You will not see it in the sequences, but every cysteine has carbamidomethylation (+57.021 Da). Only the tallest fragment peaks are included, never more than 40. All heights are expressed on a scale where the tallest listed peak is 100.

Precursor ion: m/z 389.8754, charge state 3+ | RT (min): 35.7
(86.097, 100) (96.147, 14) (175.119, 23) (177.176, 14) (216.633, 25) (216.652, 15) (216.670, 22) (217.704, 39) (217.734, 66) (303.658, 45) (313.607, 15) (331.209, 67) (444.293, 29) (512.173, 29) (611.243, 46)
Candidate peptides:
  DSGHDVIIGVR, probability 99%
Modifications: none
Chemical formula: C49H82N16O17
Theoretical neutral mass: 1166.6044 Da
Explained intensity: 53%
Backbone bonds with an ion: 5 of 10
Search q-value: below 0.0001
Organism: Streptococcus mutans
Peak annotations: 86.097: imm L/I | 175.119: y1 | 331.209: y3 | 444.293: y4 | 512.173: b5 | 611.243: b6

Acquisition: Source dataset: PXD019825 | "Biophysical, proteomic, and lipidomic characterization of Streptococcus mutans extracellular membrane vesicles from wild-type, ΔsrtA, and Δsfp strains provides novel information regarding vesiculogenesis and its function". The sample originates from Streptococcus mutans serotype C. Experimental condition: material: cytoplasmic membrane; medium: Terleckyj defined medium; genotype: wild type. The proteins had been digested by trypsin. Instrument of acquisition: Q Exactive HF.